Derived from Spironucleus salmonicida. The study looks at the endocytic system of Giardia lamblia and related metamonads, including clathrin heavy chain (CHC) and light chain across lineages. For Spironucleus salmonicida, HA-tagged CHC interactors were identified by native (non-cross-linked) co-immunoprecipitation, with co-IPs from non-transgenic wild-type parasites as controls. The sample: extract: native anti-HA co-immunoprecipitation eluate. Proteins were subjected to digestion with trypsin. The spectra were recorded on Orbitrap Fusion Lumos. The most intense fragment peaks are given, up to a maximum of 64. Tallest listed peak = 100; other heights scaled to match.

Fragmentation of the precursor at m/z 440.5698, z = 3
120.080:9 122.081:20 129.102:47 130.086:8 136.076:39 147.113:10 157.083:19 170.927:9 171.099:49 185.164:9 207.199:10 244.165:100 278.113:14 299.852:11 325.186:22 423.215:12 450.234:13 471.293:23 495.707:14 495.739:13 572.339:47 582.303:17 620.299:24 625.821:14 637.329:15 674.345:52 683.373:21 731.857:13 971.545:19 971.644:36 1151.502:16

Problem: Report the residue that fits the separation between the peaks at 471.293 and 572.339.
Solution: A difference of 101.046 is observed; it matches threonine (T), residue mass 101.048.

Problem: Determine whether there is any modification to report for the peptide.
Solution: No, nothing to report.

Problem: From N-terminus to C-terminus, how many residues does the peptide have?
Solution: The peptide has 11 residues.

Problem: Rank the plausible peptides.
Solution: KVNYDQTNLPK
Match confidence: 99%
Lower-ranked matches: none found

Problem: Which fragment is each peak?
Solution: 244.17 = y2, 572.34 = y5, 129.10 = y1-H2O, 136.08 = Imm-Y, 620.30 = b5, 471.29 = y4, 325.19 = b3-NH3, 683.37 = y6-NH3, 278.11 = internal-NY, 147.11 = y1, 130.09 = y1-NH3